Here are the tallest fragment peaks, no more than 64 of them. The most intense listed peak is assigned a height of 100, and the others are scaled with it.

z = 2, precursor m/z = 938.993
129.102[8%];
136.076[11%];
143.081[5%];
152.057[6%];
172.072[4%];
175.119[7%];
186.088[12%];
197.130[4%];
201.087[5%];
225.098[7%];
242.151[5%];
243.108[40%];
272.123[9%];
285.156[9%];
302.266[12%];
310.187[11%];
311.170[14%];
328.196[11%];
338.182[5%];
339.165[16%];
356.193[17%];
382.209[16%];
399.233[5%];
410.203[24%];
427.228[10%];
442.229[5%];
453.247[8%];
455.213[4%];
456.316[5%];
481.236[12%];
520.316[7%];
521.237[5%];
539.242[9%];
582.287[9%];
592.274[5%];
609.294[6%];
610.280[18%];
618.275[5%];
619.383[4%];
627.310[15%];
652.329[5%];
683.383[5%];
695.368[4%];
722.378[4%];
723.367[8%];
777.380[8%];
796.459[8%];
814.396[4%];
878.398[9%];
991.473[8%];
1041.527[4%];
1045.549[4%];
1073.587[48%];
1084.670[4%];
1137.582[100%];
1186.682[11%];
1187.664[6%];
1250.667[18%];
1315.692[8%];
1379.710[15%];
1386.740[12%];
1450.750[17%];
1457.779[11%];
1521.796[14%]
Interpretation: ANGLAAEIPEDLYM[Oxidation]LIK [0.95]
PTMs: oxidation on M14; Chemical formula: C84H137N19O27S; Cleavages seen: 10 of 16; Measured neutral mass: 1875.971 Da
Fragment ions: 129.102 is y1-H2O; 136.076 is Y immonium; 143.081 is internal-AA; 172.072 is internal-NG; 186.088 is b2; 201.087 is internal-AE; 225.098 is b3-H2O; 242.151 is internal-GLA; 243.108 is b3; 272.123 is internal-AAE; 285.156 is internal-NGL; 328.196 is a4; 338.182 is b4-H2O; 339.165 is b4-NH3; 356.193 is b4; 399.233 is a5; 410.203 is b5-NH3; 427.228 is b5; 455.213 is internal-IPED; 456.316 is y4-CH4SO; 481.236 is b6-NH3; 520.316 is y4; 609.294 is b7-H2O; 610.280 is b7-NH3; 618.275 is internal-PEDLY; 619.383 is y5-CH4SO; 627.310 is b7; 683.383 is y5; 722.378 is b8-H2O; 723.367 is b8-NH3; 796.459 is y6; 1073.587 is y9-CH4SO; 1137.582 is y9; 1250.667 is y10; 1379.710 is y11; 1450.750 is y12; 1521.796 is y13

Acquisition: Organism: Ectocarpus siliculosus. Digest: trypsin. Mass spectrometer Q Exactive HF-X, fragmentation HCD.